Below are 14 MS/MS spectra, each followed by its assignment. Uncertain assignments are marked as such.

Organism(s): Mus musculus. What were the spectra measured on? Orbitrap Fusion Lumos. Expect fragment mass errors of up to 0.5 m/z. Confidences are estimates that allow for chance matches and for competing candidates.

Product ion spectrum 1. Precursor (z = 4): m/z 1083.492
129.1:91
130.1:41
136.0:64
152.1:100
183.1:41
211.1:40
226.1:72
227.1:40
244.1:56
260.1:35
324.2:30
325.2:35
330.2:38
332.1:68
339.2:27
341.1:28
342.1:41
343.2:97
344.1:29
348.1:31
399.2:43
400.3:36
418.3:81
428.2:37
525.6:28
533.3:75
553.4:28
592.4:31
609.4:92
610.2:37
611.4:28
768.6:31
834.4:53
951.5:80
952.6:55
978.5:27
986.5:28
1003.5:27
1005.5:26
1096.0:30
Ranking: no reliable match
Neutral mass: 4329.939 Da

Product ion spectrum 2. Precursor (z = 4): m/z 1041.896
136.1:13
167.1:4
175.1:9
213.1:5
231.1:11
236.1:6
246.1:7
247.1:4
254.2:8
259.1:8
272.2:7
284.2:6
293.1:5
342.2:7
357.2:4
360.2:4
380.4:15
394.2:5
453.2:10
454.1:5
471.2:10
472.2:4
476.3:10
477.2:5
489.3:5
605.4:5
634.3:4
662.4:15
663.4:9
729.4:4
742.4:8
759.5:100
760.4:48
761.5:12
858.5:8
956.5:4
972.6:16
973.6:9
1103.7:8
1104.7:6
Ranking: unidentified
Neutral mass: 4163.555 Da

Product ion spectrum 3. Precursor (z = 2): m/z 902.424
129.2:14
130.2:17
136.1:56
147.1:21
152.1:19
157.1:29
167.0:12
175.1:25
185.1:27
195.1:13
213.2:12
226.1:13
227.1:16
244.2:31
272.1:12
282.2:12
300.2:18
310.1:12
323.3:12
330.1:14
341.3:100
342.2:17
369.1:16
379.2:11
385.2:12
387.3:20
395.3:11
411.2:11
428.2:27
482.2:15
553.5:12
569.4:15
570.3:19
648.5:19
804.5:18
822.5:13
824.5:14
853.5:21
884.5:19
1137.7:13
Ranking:
  SPSDLS(ph)PESPVLSSPPK - highly likely, 85%
  SPSDLSPES(ph)PVLSSPPK - less likely, 10%
Mods: phosphorylation on S6
Matched intensity: 58%
Neutral mass: 1802.833 Da
Assignments, assuming the first:
129.2:14 <y1-H2O>
130.2:17 <y1-NH3>
136.1:56 <n/a>
147.1:21 <y1>
152.1:19 <n/a>
157.1:29 <a2>
167.0:12 <b2-H2O>
175.1:25 <n/a>
185.1:27 <b2>
195.1:13 <n/a>
213.2:12 <n/a>
226.1:13 <y2-H2O>
227.1:16 <y2-NH3>
244.2:31 <y2>
272.1:12 <b3>
282.2:12 <n/a>
300.2:18 <n/a>
310.1:12 <n/a>
323.3:12 <y3-H2O>
330.1:14 <n/a>
341.3:100 <y3>
342.2:17 <n/a>
369.1:16 <b4-H2O>
379.2:11 <n/a>
385.2:12 <n/a>
387.3:20 <b4>
395.3:11 <n/a>
411.2:11 <y4-NH3>
428.2:27 <y4>
482.2:15 <b5-H2O>
553.5:12 <n/a>
569.4:15 <y11 2+ or b6-H3PO4>
570.3:19 <n/a>
648.5:19 <n/a>
804.5:18 <n/a>
822.5:13 <n/a>
824.5:14 <y8>
853.5:21 <parent-H3PO4 2+>
884.5:19 <n/a>
1137.7:13 <y11>

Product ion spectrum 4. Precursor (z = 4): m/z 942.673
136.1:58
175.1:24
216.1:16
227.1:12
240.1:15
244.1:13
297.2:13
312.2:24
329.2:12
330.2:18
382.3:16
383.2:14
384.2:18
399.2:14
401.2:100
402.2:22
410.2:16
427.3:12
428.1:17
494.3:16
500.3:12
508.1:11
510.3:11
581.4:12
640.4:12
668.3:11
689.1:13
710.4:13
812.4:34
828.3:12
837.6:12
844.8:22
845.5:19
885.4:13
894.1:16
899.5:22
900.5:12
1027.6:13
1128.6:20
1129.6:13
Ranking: not identified
Neutral mass: 3766.663 Da

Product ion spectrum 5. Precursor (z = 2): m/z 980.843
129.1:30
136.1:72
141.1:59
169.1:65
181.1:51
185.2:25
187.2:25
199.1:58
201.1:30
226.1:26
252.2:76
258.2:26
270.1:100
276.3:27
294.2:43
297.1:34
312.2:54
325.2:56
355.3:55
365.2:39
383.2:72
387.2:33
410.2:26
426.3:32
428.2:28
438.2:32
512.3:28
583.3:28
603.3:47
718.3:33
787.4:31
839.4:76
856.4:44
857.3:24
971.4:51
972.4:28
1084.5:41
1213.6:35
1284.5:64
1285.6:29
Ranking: no confident match
Neutral mass: 1959.671 Da

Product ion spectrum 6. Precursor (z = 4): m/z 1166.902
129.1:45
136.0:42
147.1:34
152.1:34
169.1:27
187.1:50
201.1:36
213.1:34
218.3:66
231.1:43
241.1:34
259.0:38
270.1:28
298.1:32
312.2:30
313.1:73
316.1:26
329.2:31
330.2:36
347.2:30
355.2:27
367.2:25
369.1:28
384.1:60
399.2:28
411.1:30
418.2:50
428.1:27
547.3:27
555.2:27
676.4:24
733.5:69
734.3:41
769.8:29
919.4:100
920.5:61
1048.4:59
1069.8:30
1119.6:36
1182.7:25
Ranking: not identified
Neutral mass: 4663.579 Da

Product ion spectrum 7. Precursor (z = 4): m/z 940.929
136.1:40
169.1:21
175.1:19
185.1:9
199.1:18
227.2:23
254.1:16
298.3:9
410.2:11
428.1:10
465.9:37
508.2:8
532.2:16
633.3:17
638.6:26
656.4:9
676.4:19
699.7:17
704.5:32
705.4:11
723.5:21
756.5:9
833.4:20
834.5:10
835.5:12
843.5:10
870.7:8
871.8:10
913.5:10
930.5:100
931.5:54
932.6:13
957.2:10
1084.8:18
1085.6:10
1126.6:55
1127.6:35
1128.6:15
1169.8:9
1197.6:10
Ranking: no reliable match
Neutral mass: 3759.687 Da

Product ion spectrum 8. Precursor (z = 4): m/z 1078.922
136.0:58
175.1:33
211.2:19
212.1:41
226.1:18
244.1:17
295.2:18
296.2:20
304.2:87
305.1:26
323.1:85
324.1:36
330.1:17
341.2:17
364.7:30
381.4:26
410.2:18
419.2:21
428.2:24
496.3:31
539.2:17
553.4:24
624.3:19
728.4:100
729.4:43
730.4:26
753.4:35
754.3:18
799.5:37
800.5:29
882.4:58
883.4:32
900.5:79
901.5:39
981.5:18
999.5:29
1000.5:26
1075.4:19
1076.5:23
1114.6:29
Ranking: no peptide assigned
Neutral mass: 4311.659 Da

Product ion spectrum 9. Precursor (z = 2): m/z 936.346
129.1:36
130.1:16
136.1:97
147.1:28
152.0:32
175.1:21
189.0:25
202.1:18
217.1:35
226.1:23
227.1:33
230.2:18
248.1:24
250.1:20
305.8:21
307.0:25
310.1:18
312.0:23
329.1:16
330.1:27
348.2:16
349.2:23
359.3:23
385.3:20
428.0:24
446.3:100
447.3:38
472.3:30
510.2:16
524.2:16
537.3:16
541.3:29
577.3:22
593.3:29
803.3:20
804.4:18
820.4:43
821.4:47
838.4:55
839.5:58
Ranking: unknown
Neutral mass: 1870.677 Da

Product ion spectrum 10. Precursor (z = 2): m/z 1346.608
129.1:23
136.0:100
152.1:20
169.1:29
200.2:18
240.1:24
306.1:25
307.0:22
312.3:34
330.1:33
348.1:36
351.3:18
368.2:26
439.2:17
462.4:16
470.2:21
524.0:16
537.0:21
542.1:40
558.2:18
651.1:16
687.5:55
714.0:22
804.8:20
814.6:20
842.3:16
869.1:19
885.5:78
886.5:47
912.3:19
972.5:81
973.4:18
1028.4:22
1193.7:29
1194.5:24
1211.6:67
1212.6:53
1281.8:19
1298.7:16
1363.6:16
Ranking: unidentified
Neutral mass: 2691.201 Da

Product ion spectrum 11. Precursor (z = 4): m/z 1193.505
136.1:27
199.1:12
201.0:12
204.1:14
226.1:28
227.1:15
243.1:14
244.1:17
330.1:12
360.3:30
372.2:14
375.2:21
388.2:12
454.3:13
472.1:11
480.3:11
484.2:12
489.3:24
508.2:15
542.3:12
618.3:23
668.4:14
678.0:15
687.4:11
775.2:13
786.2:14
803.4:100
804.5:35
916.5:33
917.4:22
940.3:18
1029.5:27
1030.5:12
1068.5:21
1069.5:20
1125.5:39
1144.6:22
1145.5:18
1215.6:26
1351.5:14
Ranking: no reliable match
Neutral mass: 4769.991 Da

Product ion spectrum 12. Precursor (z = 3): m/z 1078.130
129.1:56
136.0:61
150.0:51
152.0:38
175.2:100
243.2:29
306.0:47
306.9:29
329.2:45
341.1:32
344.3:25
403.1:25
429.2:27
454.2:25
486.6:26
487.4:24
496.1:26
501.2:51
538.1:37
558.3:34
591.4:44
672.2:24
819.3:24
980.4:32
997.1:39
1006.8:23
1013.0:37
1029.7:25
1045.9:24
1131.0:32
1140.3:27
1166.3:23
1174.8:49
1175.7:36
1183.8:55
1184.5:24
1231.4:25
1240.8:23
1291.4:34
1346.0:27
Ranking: unassigned
Neutral mass: 3231.368 Da

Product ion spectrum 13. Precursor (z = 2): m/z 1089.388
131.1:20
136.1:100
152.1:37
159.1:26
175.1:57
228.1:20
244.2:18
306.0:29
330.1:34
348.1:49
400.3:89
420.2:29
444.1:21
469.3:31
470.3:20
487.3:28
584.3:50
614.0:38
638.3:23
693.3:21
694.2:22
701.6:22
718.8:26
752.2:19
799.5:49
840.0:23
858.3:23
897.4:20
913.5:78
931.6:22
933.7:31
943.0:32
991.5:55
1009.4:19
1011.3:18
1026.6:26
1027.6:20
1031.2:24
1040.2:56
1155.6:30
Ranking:
  SAS(ph)S(ph)DTSEELNSQDS(ph)PKR - less likely, 25%
  SAS(ph)SDT(ph)SEELNSQDS(ph)PKR - less likely, 15%
  SAS(ph)SDTS(ph)EELNSQDS(ph)PKR - less likely, 10%
  SASS(ph)DT(ph)SEELNSQDS(ph)PKR - less likely, 10%
Neutral mass: 2176.761 Da
Assignments, assuming the first:
131.1:20 <a2>
136.1:100 <n/a>
152.1:37 <n/a>
159.1:26 <b2>
175.1:57 <y1>
228.1:20 <b3-H3PO4>
244.2:18 <n/a>
306.0:29 <n/a>
330.1:34 <n/a>
348.1:49 <n/a>
400.3:89 <y3>
420.2:29 <n/a>
444.1:21 <n/a>
469.3:31 <y4-H3PO4>
470.3:20 <n/a>
487.3:28 <n/a>
584.3:50 <y5-H3PO4>
614.0:38 <n/a>
638.3:23 <n/a>
693.3:21 <n/a>
694.2:22 <n/a>
701.6:22 <n/a>
718.8:26 <n/a>
752.2:19 <n/a>
799.5:49 <y7-H3PO4>
840.0:23 <n/a>
858.3:23 <n/a>
897.4:20 <y7>
913.5:78 <y8-H3PO4>
931.6:22 <n/a>
933.7:31 <n/a>
943.0:32 <n/a>
991.5:55 <n/a>
1009.4:19 <n/a>
1011.3:18 <y8>
1026.6:26 <y9-H3PO4>
1027.6:20 <y9-H3PO4 isotope>
1031.2:24 <n/a>
1040.2:56 <parent-H3PO4 2+>
1155.6:30 <y10-H3PO4>

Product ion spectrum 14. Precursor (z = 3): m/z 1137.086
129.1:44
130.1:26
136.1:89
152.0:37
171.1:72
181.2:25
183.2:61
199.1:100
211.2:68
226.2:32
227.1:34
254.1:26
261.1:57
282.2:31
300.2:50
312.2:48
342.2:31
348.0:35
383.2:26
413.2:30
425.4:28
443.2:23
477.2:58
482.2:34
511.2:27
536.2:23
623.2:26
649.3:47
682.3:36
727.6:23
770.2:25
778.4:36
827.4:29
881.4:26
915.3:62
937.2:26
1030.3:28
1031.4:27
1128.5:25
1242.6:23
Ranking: no peptide assigned
Neutral mass: 3408.236 Da